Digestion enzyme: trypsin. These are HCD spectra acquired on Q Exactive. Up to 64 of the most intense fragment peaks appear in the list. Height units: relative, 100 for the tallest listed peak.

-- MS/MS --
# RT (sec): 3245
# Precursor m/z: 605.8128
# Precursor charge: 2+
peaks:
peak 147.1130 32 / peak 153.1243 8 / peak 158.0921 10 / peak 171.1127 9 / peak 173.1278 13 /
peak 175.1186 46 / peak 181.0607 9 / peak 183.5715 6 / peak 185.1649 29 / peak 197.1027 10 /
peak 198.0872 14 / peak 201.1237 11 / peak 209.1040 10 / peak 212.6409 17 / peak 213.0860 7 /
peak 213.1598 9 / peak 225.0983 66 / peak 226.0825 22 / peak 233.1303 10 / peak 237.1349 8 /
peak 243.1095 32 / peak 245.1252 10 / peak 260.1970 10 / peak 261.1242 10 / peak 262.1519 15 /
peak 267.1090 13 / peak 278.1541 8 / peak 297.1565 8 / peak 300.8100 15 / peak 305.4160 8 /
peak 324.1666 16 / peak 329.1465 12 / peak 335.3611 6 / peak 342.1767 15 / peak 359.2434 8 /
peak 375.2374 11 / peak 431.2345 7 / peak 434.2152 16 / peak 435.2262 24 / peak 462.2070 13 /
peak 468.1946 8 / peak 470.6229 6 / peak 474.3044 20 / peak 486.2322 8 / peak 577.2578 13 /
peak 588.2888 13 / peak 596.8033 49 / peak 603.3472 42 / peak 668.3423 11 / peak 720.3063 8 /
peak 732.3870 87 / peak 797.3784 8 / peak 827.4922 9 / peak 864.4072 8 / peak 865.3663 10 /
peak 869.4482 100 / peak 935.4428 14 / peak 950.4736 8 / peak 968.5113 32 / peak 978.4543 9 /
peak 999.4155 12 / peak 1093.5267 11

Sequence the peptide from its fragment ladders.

The precursor m/z of 605.8128 at charge 2+ translates to a neutral mass of 1209.611 Da.

y series, read from the C-terminus, starting from water plus a proton (19.018):
y1 175.1186: +156.1008 = R
y2 262.1519: +87.0333 = S
y3 375.2374: +113.0855 = L/I
y4 474.3044: +99.0670 = V
y5 603.3472: +129.0428 = E
y6 732.3870: +129.0398 = E
y7 869.4482: +137.0612 = H
y8 968.5113: +99.0631 = V
From the final y ion to the whole peptide (MH+): 242.11 = a gap that could be E + L/I, or N + Q

Reading from the N-terminal end, the b series starts at a proton (1.007):
b2 243.1095: +242.1022 = a gap that could be N + Q
b3 342.1767: +99.0672 = V

What the steps support is <gap 242.1022>VHEEVLSR; they leave the rest open. L is written for L/I.

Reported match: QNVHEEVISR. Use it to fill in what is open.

QN accounts for the 242.1022 gap (calc. 242.102).
Its calculated mass is 1209.610 Da, and the precursor gives 1209.611.

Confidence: secure, 99%
Interpreted peaks: y1-17 = 158.09 | internal IS-28 = 173.13 | y1 = 175.12 | internal VI-28 = 185.16 | internal IS = 201.12 | internal VI = 213.16 | b2-18 = 225.10 | b2-17 = 226.08 | internal VH = 237.13 | b2 = 243.11 | y2-17 = 245.13 | y2 = 262.15 | internal HE = 267.11 | b3-18 = 324.17 | b3 = 342.18 | y3 = 375.24 | y7^2 = 435.23 | b4-17 = 462.21 | y4 = 474.30 | precursor-18^2 = 596.80 | y5 = 603.35 | b6-17 = 720.31 | y6 = 732.39 | y7 = 869.45 | y8 = 968.51